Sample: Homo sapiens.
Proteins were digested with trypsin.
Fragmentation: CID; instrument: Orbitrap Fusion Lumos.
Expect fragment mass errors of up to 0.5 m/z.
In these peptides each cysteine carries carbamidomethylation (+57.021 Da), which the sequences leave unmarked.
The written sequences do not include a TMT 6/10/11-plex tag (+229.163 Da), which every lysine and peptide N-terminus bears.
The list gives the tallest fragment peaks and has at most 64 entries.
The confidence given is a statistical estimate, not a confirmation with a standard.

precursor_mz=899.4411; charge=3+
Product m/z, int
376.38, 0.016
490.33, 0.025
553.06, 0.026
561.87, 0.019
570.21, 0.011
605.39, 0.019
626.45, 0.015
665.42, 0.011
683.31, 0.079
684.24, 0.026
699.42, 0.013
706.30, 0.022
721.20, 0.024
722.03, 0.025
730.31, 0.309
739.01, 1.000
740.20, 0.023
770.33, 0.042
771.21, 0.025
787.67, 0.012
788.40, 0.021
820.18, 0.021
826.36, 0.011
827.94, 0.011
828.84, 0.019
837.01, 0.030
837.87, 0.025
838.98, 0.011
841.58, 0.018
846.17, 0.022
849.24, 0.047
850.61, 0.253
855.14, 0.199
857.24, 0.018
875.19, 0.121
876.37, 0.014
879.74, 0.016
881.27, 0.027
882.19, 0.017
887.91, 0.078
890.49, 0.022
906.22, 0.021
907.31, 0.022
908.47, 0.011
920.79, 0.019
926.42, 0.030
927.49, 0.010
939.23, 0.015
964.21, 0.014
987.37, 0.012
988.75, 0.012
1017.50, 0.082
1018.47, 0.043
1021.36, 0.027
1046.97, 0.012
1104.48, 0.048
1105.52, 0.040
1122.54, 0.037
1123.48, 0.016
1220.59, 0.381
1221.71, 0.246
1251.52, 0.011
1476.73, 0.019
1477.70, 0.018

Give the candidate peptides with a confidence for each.
  VLQEASS(ph)PVPQETNSNTDNK (prob. 90%)
  VLQEAS(ph)SPVPQETNSNTDNK (prob. 5%)
Same sequence; the site is what is uncertain.

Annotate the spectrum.
- y2, 490.33
- y4, 706.30
- y5, 820.18
- y6, 907.31
- y7, 1021.36
- y13^2, 837.01
- b5, 770.33
- b9, 1220.59
- b7-H3PO4, 926.42
- y11-NH3^2 or y11-H2O^2, 730.31
- y11^2 or b12-H3PO4^2, 739.01
- b5 iso1, 771.21
- y6 iso1, 908.47
- b7-H3PO4 iso1, 927.49
- b9 iso1, 1221.71

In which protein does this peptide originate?
Zinc finger homeobox protein 4 (ZFHX4, Q86UP3), residues 1527 to 1546.